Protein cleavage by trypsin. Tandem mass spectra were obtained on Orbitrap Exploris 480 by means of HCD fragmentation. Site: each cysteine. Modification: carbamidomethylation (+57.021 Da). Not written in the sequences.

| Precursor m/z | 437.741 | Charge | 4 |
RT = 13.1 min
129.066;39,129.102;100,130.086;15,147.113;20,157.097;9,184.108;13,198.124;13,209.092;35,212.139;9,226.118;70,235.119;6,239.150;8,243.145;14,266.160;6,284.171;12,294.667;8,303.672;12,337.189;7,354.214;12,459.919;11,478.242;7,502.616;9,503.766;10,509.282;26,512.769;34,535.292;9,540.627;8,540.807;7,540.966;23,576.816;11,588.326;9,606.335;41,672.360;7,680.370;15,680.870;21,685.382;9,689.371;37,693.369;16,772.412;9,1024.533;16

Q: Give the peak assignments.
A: y1 +K at 147.11, y2 +H at 284.17, y4 +PQ at 509.28, y5 +P at 606.34, y5++ at 303.67, y6 +S at 693.37, y9 +PPH at 1024.53, y9++ at 512.77, y10++ +K at 576.82, y12++ +PQ at 689.37, y12+++ at 459.92, y13+++ +K at 502.62, y14+++ +N at 540.63, b2 +GA at 129.07, y1-H2O at 129.10, y1-NH3 at 130.09, y2-H2O at 266.16, y9-H2O++ at 503.77, y12-H2O++ at 680.37, b5-NH3++ at 226.12, internal-PH at 235.12, internal-NK at 243.15, internal-KPQ at 354.21, internal-PQKPPH at 685.38, y12-H2O++ 13C at 680.87

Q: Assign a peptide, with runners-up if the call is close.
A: GANKPQKPPHSPPQHK 0.99

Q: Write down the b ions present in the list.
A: b2.

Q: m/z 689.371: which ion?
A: At m/z 689.371 the ion is y12++, which denotes the last 12 residues (PQKPPHSPPQHK), charge 2+.

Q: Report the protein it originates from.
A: Protein PRRC2C-like (LOC113493000, A0A7E5VE28), residues 1938 to 1953.

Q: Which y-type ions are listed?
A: y1, y2, y4, y5, y6, y9, y10, y12, y13 and y14.